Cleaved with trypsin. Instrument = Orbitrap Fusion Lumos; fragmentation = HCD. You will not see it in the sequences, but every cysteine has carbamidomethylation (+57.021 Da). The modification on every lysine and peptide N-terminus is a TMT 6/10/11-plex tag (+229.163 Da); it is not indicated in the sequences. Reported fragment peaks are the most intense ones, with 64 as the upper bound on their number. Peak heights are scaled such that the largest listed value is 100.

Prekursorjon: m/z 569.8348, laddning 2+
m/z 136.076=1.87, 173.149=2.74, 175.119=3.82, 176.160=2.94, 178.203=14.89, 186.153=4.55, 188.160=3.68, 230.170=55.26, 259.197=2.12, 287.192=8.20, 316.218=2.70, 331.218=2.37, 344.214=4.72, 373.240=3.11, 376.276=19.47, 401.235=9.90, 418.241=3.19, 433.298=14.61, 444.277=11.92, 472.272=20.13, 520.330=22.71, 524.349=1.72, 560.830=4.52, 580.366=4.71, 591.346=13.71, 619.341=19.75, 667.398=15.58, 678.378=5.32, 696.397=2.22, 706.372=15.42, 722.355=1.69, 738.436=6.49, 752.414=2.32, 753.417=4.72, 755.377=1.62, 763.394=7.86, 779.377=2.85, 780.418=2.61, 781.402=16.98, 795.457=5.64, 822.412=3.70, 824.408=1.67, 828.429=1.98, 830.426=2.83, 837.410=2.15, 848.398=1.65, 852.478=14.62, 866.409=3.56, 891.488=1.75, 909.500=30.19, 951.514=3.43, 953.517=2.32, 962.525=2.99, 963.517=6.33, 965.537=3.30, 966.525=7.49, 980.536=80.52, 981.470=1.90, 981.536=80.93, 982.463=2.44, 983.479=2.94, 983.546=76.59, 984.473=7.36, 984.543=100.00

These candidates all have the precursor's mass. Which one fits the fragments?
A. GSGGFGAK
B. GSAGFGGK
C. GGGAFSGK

GGGAFSGK, listed as C. How many b and y ions match? 4 for A, 6 for B and 14 for C.

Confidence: almost certain
Ion assignments: 230.170 [whole tag] | 259.197 [a1] | 287.192 [b1] | 316.218 [a2] | 344.214 [b2] | 373.240 [a3] | 376.276 [y1] | 401.235 [b3] | 433.298 [y2] | 444.277 [a4] | 472.272 [b4] | 520.330 [y3] | 560.830 [parent-H2O(2+)] | 591.346 [a5] | 619.341 [b5] | 667.398 [y4] | 678.378 [a6] | 706.372 [b6] | 738.436 [y5] | 763.394 [b7] | 795.457 [y6] | 852.478 [y7]